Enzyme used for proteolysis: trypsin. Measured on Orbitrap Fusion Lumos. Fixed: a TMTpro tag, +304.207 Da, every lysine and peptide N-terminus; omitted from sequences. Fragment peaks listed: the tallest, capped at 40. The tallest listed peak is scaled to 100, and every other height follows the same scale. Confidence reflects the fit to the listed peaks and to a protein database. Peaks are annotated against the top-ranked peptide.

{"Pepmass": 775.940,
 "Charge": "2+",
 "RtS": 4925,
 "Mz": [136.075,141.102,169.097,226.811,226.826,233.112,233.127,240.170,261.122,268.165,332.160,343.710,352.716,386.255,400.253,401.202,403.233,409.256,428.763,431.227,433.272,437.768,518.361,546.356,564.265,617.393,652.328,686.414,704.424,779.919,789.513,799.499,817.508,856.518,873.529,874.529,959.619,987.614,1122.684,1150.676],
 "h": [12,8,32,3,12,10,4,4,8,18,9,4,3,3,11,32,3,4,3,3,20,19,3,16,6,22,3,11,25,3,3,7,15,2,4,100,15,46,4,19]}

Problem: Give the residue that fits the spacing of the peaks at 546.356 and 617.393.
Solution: Peak-to-peak difference 71.037; matches alanine (A), residue mass 71.037.

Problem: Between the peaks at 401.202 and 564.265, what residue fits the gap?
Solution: gap=163.063; residue=tyrosine (Y); residue mass=163.063

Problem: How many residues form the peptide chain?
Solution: It contains 12 residues.

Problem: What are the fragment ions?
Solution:
  136.075 immonium Y
  141.102 int. PA-28
  169.097 int. PA
  233.112 y2
  233.127 int. YP-28
  261.122 int. YP
  268.165 int. PAV
  332.160 int. YPA
  401.202 y4
  431.227 int. GIYP
  433.272 b1
  518.361 a2
  546.356 b2
  564.265 y5
  617.393 b3
  686.414 b4-18
  704.424 b4
  789.513 a5
  799.499 b5-18
  817.508 b5
  856.518 b6-18
  874.529 b6
  959.619 a7
  987.614 b7
  1122.684 a8
  1150.676 b8

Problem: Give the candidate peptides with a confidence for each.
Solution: QIASLGIYPAVD (prob. 0.99)

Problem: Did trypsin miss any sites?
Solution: Zero.

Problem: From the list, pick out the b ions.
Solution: b1, b2, b3, b4, b5, b6, b7 and b8.

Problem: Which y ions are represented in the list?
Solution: y2, y4 and y5.